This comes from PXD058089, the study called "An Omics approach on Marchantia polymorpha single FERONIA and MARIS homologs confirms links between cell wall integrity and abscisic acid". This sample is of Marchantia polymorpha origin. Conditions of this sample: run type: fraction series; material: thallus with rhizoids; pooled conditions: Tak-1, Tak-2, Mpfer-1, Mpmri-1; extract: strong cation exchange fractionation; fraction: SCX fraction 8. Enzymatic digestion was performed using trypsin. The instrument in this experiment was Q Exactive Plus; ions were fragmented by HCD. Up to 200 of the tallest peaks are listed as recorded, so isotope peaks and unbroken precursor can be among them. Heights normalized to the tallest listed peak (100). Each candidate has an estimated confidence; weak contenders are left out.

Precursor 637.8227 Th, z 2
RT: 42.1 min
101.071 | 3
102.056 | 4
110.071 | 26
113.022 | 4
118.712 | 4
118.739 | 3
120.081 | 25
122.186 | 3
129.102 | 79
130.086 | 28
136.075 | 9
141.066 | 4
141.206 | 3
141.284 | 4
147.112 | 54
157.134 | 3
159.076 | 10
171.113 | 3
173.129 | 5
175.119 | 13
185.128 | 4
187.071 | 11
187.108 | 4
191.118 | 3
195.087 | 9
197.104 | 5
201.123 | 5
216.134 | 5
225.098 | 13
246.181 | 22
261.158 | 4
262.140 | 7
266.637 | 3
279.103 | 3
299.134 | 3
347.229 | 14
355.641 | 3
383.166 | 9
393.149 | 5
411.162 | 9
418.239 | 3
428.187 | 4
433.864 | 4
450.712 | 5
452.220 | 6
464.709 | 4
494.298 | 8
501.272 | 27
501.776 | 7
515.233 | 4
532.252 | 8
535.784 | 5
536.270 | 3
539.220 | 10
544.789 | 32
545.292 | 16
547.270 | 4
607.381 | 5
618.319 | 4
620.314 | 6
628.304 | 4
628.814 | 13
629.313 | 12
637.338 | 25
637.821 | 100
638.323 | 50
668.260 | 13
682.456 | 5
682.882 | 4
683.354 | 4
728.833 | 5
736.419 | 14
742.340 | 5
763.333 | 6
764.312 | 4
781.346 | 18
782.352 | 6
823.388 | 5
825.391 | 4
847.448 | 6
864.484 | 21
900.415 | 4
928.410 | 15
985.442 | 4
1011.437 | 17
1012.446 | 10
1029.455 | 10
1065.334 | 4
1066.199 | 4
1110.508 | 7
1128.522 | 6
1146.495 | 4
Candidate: GESHQELFTVK
Reliability: 99%
Elemental formula: C56H87N15O19; Precursor mass error: +0.5 ppm; Bond coverage: 9 of 10; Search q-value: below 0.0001; Protein: Tubby C-terminal domain-containing protein (AXG93_3040s1160, A0A176VZR2); Location: 86-96; Precursor neutral mass: 1273.631 Da
Peak identities:
m/z 637.82: p(2+)
m/z 129.10: y1-H2O
m/z 147.11: y1
m/z 638.32: p(2+)+i
m/z 544.79: y9(2+)
m/z 130.09: y1-NH3
m/z 501.27: y8(2+)
m/z 110.07: immonium H
m/z 120.08: immonium F
m/z 246.18: y2
m/z 864.48: y7
m/z 781.35: b7
m/z 1011.44: b9-H2O
m/z 545.29: y9(2+)+i
m/z 928.41: b8
m/z 347.23: y3
m/z 736.42: y6
m/z 628.81: p-H2O(2+)
m/z 668.26: b6
m/z 225.10: internal SH
m/z 629.31: p-H2O(2+)+i
m/z 187.07: b2
m/z 1012.45: b9-H2O+i
m/z 539.22: b5
m/z 159.08: a2
m/z 1029.46: b9
m/z 411.16: b4
m/z 383.17: a4
m/z 494.30: y4
m/z 1110.51: b10-H2O
m/z 501.78: y8(2+)+i
m/z 1128.52: b10
m/z 763.33: b7-H2O
m/z 782.35: b7+i
m/z 847.45: y7-NH3
m/z 535.78: y9-H2O(2+)
m/z 197.10: internal SH-CO
m/z 393.15: b4-H2O
m/z 173.13: internal TV-CO
m/z 607.38: y5
m/z 201.12: internal TV
m/z 102.06: immonium E
m/z 515.23: b9(2+)
m/z 900.42: a8
m/z 261.16: internal LF
m/z 464.71: b8(2+)
m/z 764.31: b7-NH3
m/z 536.27: y9-NH3(2+)
m/z 101.07: immonium Q